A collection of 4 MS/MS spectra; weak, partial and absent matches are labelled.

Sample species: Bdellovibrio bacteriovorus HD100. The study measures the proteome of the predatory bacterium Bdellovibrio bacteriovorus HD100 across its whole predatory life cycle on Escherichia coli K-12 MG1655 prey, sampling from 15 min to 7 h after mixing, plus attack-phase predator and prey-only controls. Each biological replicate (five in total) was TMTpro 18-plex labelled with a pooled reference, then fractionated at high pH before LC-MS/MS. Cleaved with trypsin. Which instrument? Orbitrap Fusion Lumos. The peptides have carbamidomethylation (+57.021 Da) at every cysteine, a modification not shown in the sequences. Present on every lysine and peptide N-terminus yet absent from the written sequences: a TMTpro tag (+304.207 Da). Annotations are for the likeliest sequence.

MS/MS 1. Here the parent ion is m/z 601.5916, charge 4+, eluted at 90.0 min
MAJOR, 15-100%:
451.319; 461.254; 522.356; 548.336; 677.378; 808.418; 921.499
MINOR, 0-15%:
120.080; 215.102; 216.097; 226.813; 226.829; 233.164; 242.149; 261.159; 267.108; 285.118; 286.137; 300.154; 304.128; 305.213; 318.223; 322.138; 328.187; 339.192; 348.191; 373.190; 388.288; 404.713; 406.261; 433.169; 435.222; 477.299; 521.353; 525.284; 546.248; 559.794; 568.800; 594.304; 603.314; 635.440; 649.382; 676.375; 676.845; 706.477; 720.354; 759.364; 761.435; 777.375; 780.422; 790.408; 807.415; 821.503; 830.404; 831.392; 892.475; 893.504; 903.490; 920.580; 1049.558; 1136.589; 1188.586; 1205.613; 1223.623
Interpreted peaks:
ion	m/z
y1 +K	451.319
y2 +A	522.356
y3 +I	635.440
y3++	318.223
y4 +A	706.477
y5 +D	821.503
y6 +V	920.580
b1 +T	406.261
b2 +A	477.299
b3 +A	548.336
b4 +E	677.378
b5 +M	808.418
b6 +I	921.499
b7 +Q	1049.558
b8 +S	1136.589
b9 +S	1223.623
b5-H2O	790.408
b6-H2O	903.490
b9-H2O	1205.613
a4	649.382
a5	780.422
a6	893.504
int VD	215.102
int QS	216.097
int FL-CO	233.164
int IQ	242.149
int FL	261.159
int VDA	286.137
int DAI	300.154
int SSF-H2O	304.128
int SSF	322.138
int LVD	328.187
int SFL	348.191
int MIQ	373.190
int SSFL	435.222
imm(F)	120.080
tag ion	305.213
Plausible peptides: {"TAAEMIQSSFLVDAIAK": "firm"}

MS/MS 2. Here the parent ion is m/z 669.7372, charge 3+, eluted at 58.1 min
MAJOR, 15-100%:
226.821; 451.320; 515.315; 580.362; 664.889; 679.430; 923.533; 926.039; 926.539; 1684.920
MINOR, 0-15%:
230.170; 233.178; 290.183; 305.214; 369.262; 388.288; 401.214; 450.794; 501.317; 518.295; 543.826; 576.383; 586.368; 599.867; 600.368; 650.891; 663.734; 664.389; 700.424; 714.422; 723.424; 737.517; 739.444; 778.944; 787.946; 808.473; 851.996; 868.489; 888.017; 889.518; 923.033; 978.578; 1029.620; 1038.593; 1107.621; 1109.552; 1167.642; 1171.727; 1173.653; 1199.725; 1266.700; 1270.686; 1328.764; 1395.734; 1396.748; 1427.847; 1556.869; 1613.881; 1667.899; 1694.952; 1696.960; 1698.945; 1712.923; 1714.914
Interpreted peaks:
ion	m/z
y1 +K	451.320
y2 +E	580.362
y3 +V	679.430
y4 +E	808.473
y6 +GL	978.578
y7 +E	1107.621
y8 +Y	1270.686
b1 +K	737.517
b1++	369.262
b2++ +Y	450.794
b3 +E	1029.620
b3++	515.315
b4++ +G	543.826
b5 +L	1199.725
b5++	600.368
b6 +E	1328.764
b6++	664.889
b7 +V	1427.847
b7++	714.422
b8 +E	1556.869
b8++	778.944
a5	1171.727
prec-H2O+++	663.734
tag ion	305.214
Plausible peptides: {"KYEGLEVEK": "firm"}

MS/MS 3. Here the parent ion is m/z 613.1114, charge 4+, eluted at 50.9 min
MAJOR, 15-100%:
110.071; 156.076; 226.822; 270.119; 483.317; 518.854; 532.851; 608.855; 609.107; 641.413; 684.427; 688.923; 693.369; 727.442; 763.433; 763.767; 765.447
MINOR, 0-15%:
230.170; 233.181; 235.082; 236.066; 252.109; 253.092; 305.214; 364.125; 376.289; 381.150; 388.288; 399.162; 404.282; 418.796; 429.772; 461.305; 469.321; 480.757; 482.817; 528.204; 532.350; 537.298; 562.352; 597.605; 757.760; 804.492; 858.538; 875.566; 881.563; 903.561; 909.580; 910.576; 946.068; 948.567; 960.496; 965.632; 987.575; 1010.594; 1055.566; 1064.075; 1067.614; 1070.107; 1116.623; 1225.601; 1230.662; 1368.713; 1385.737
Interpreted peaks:
ion	m/z
y1 +H	156.076
y2 +N	270.119
y3 +E	399.162
y4 +E	528.204
y5++ +K	480.757
y6++ +L	537.298
y10	1385.737
y10++	693.369
b1 +V	404.282
b2++ +K	418.796
b3 +E	965.632
b3++	483.317
b4++ +V	532.851
b8++	688.923
b10+++ +LK	641.413
b11+++ +E	684.427
b12+++ +E	727.442
y2-H2O	252.109
y2-NH3	253.092
y3-H2O	381.150
y10-NH3	1368.713
a1	376.289
prec-NH3++++	608.855
int KE	562.352
int PAGSLK	858.538
imm(H)	110.071
tag ion	305.214
prec-NH3++++ isotope	609.107
Plausible peptides: {"VKEVPAGSLKEENH": "firm"}

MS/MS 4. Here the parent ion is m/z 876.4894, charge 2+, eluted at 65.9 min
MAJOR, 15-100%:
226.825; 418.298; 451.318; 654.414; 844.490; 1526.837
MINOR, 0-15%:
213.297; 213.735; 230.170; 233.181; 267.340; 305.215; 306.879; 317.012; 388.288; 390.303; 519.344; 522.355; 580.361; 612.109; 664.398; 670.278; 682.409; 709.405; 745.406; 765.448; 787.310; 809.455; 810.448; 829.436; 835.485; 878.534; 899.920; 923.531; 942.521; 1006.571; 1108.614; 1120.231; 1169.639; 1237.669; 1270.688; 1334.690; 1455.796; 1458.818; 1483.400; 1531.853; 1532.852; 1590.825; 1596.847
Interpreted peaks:
ion	m/z
y1 +K	451.318
y2 +E	580.361
y3 +E	709.405
y4 +T	810.448
y5 +L	923.531
y8 +TYM[+15.9949]	1334.690
b1 +L	418.298
b2 +T	519.344
b3 +Y	682.409
b4 +M[+15.9949]	829.436
b5 +L	942.521
y6-CH4SO	1006.571
y7-CH4SO	1169.639
y8-CH4SO	1270.688
b3-H2O	664.398
b4-CH4SO	765.448
b7-CH4SO	1108.614
a1	390.303
a3	654.414
prec-CH4SO++	844.490
tag ion	305.215
Plausible peptides: {"LTYM[+15.9949]LTEEK": "fair", "LTYM[+15.9949]ITEEK": "speculative"}
The sequence fits with Ile and with Leu.